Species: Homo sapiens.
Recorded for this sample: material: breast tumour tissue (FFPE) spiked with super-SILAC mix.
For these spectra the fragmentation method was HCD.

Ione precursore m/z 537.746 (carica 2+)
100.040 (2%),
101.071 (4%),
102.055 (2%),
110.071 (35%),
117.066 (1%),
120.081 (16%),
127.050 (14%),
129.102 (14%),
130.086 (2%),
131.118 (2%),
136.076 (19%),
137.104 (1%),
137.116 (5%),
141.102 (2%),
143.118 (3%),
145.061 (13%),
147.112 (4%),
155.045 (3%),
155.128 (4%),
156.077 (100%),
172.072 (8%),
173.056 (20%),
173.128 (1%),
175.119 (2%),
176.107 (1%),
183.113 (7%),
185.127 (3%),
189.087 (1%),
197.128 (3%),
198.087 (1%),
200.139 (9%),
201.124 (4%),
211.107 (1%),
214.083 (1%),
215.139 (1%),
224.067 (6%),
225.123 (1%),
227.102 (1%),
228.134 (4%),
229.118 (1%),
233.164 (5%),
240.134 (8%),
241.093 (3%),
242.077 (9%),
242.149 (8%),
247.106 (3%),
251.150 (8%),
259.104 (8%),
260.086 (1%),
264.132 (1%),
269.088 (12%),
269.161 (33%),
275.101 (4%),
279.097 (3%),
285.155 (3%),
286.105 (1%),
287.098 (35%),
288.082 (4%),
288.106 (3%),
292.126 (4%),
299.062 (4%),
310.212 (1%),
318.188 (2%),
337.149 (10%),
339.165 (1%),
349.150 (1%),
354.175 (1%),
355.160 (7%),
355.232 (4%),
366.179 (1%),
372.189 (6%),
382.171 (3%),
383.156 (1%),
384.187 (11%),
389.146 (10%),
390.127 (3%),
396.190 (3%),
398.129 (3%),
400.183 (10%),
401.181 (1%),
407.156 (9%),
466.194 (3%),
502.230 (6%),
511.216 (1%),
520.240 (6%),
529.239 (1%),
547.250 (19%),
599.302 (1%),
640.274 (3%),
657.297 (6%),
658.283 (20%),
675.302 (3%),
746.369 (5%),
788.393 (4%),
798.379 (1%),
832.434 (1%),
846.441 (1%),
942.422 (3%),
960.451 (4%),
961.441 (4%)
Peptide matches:
#1 N(+0.98)GNLQYDLH - 0.65
#2 NGN(+0.98)LQYDLH - 0.35
Taxon: Homo sapiens
Measured neutral mass: 1073.477 Da
Annotated peaks (top candidate): y1 156.08, y2 269.16, y3 384.19, y4 547.25, y5 675.30, y6 788.39, b2 173.06, b3 287.10, b4 400.18, y2-H2O 251.15, y3-H2O 366.18, y4-H2O 529.24, y5-H2O 657.30, y5-NH3 658.28, y8-NH3 942.42, b2-H2O 155.05, b3-H2O 269.09, b4-H2O 382.17, b4-NH3 383.16, b5-NH3 511.22, a2 145.06, a3 259.10, a4 372.19, internal-GN 172.07, internal-NL-CO 200.14, internal-DL-CO 201.12, internal-NL 228.13, internal-DL 229.12, internal-LQ 242.15, internal-QY-CO 264.13, internal-YD 279.10, internal-GNL 285.16, internal-QY 292.13, internal-QYD 407.16, internal-LQYD 520.24, immonium Q 101.07, immonium H 110.07, immonium Y 136.08